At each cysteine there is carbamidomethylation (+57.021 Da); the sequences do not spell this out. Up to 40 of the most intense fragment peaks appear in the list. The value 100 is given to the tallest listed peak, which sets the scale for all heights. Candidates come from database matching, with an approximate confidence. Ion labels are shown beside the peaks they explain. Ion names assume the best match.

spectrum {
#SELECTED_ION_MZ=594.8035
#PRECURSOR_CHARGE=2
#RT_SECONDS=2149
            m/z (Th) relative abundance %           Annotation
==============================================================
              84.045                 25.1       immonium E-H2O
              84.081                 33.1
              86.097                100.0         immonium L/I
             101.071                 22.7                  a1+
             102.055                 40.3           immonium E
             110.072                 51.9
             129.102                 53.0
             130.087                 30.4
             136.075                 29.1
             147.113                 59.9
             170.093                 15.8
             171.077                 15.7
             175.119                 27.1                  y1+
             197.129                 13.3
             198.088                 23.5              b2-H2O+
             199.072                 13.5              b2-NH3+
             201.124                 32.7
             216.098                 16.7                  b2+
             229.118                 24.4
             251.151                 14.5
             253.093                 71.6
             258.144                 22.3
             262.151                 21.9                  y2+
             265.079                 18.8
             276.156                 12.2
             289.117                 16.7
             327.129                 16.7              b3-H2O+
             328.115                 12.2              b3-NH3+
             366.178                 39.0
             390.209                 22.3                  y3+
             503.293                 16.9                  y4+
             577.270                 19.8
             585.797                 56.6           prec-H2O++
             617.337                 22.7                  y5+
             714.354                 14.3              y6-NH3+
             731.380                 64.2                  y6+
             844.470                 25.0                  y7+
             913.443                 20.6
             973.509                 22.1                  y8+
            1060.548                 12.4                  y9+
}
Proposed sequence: QSEINNLQSR - high
Mods: none; Bond coverage: 9 of 9; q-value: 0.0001; Source protein: Coiled-coil domain-containing protein 51 (CELE_ZC477.3, H2KZ70); Species: Caenorhabditis elegans; Precursor neutral mass: 1187.592 Da; Stretches of unproven order: none

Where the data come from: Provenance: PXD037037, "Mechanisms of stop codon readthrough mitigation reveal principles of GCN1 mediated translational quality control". Organisms in this study: Caenorhabditis elegans and Homo sapiens. Digestion: trypsin. Peptides were fragmented with HCD and the spectra were recorded on Q Exactive HF.